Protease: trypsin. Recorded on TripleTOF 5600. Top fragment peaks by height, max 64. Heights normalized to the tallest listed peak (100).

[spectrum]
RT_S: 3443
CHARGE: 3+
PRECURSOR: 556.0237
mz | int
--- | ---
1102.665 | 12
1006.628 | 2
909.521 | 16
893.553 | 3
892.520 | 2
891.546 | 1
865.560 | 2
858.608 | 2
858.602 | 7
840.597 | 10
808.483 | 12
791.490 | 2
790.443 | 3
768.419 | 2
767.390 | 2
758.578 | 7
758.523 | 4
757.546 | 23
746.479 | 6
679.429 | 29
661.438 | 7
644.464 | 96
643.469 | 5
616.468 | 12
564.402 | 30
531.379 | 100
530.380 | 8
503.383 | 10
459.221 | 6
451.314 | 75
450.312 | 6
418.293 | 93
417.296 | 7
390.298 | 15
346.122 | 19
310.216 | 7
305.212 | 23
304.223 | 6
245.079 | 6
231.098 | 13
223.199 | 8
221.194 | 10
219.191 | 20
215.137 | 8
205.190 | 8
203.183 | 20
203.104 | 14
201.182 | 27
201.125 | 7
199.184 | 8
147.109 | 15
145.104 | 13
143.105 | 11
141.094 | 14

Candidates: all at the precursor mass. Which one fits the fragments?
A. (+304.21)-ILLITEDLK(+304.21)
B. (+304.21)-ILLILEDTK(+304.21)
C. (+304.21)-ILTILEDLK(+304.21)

Answer: A

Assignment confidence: very strong, 99%
Fragment matches:
203.104  int TE-CO
215.137  int IT
231.098  int TE
305.212  intact tag
346.122  int TED
390.298  a(1)
418.293  b(1)
451.314  y(1)
503.383  a(2)
531.379  b(2)
564.402  y(2)
616.468  a(3)
644.464  b(3)
679.429  y(3)
757.546  b(4)
808.483  y(4)
840.597  b(5)-H2O
858.602  b(5)
909.521  y(5)
1102.665  b(7)